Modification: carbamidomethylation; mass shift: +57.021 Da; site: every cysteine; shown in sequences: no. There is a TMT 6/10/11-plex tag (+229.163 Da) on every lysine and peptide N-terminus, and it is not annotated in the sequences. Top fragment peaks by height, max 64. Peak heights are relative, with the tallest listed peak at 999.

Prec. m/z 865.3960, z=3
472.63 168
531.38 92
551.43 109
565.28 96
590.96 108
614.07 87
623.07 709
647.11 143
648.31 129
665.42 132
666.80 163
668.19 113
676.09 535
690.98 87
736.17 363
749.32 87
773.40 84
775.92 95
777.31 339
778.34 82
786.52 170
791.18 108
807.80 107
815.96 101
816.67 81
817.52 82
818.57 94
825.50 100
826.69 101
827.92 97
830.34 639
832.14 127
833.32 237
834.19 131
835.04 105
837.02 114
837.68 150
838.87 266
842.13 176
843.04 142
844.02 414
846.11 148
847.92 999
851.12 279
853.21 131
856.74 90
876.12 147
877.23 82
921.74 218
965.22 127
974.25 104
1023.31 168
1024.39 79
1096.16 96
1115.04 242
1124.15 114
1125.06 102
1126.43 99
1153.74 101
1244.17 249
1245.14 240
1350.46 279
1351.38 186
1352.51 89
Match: HLANMM[Oxidation]GEDPETFTQEDIDR
Chance of being right: 0.80
Competing matches: HLANM[Oxidation]MGEDPETFTQEDIDR 0.20
Organism: Homo sapiens
Assigned peaks under the best match: y5 (647.11) | y7 (876.12) | y8 (1023.31) | y11 (1350.46) | y11^2 (676.09) | y14^2 (826.69) | b8^2 (565.28) | b9^2 (623.07) | b11^2 (736.17) | b12^2 (786.52) | b15^2 (974.25) | b12-18^2 (777.31) | y7 iso1 (877.23) | y8 iso1 (1024.39) | y11 iso1 (1351.38)

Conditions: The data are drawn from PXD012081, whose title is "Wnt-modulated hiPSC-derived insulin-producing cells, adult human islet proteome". Species sampled: Homo sapiens. Experimental condition: run type: fraction series; material: hiPSC-derived pancreatic endocrine cells and adult pancreatic islets (mixed in TMT pool); extract: basic pH reversed-phase peptide fraction. Protease used: trypsin. Precursors were fragmented using CID; instrument: Orbitrap Fusion. Fragment m/z values are accurate only to about 0.5.